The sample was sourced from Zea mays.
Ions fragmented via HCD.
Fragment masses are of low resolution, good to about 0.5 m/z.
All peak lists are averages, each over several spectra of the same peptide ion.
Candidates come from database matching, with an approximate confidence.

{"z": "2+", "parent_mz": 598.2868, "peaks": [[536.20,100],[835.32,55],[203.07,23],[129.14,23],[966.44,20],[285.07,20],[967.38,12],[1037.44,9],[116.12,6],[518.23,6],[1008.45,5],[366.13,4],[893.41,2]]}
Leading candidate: GTAMVAEPEYK 0.90
Modifications: none
Theoretical neutral mass: 1194.5591 Da
Order not fixed by the main ion series: G1-T2, V5-E7, P8-K11
Peaks accounted for: {"536.20": "y4", "835.32": "y7", "966.44": "y8", "1037.44": "y9", "129.14": "y1-H2O", "518.23": "y4-H2O", "967.38": "y8 iso1"}